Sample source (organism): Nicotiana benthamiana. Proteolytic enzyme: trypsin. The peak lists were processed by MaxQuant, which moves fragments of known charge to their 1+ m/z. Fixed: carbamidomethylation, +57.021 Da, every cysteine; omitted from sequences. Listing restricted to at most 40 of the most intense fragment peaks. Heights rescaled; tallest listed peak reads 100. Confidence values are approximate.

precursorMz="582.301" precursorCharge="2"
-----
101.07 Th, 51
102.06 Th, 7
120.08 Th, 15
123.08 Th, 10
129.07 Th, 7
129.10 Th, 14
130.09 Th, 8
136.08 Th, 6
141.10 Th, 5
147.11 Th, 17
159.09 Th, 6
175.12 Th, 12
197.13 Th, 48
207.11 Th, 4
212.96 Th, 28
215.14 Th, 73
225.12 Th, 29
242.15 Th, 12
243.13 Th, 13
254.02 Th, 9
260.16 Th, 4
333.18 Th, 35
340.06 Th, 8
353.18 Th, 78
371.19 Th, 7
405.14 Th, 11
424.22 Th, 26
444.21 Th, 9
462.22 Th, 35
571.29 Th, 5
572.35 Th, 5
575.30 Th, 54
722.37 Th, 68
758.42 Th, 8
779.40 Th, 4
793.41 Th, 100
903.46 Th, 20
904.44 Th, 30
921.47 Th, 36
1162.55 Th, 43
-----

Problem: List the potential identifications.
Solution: {"ELQAFLEGEK": 0.99}

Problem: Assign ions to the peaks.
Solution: y1 147.11, y3 333.18, y4 462.22, y5 575.30, y6 722.37, y7 793.41, y8 921.47, b2 243.13, b3 371.19, y1-H2O 129.10, y1-NH3 130.09, y4-H2O 444.21, y8-H2O 903.46, y8-NH3 904.44, b2-H2O 225.12, b3-H2O 353.18, b4-H2O 424.22, b5-H2O 571.29, a1 102.06, a2 215.14, internal-LQ 242.15, immonium Q 101.07, immonium F 120.08

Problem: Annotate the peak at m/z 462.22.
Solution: The peak at m/z 462.22 is the ion y4, which here means the last 4 residues (EGEK), charge 1+.

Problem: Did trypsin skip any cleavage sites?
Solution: The peptide contains none.

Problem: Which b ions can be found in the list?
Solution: b2 and b3.